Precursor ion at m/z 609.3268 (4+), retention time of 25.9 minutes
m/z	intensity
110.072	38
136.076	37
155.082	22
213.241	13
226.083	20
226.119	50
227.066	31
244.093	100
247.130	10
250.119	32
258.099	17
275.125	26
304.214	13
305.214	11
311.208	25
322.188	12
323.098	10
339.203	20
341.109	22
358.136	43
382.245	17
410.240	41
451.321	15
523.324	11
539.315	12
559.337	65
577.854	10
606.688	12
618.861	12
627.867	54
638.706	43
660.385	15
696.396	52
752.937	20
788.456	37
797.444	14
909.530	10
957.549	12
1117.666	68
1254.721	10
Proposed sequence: DQNYPGAIAIHHPNVAEK[TMTpro]R
P(correct): 0.99
Competing matches: none
Modifications: a TMTpro tag on K18 | Elemental formula: C101[13C]7H169N31[15N]2O31 | Cleavages seen: 9 of 18 | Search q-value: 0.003 | Precursor neutral mass: 2433.278 Da | Order taken from the database: D1-Q2, P5-I8, P13-E17, K18-R19
Peak annotations:
110.072	38	imm(H)
136.076	37	imm(Y)
155.082	22	PG internal
213.241	13	?
226.083	20	b2-H2O
226.119	50	PGA internal
227.066	31	b2-NH3
244.093	100	b2
247.130	10	HH-CO internal
250.119	32	?
258.099	17	?
275.125	26	HH internal
304.214	13	y2^2
305.214	11	intact tag
311.208	25	?
322.188	12	AIH internal
323.098	10	?
339.203	20	PGAI internal
341.109	22	b3-NH3
358.136	43	b3
382.245	17	?
410.240	41	PGAIA internal
451.321	15	?
523.324	11	PGAIAI internal
539.315	12	?
559.337	65	y7^2
577.854	10	?
606.688	12	?
618.861	12	y8-H2O^2
627.867	54	y8^2
638.706	43	y15^3
660.385	15	?
696.396	52	y9^2
752.937	20	y10^2
788.456	37	y11^2
797.444	14	?
909.530	10	?
957.549	12	y15^2
1117.666	68	y7
1254.721	10	y8

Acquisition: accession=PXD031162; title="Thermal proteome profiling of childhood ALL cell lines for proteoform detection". This one is from Homo sapiens. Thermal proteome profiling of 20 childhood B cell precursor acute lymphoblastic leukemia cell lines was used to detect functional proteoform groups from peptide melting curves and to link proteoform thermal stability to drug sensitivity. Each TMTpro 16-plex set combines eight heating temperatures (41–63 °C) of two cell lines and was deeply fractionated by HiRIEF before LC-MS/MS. Experimental condition: material: cells; health: childhood B cell precursor acute lymphoblastic leukemia; extract: soluble protein after heat treatment; fraction: 56. For digestion, trypsin was used. Precursors were fragmented using HCD; instrument: Q Exactive HF.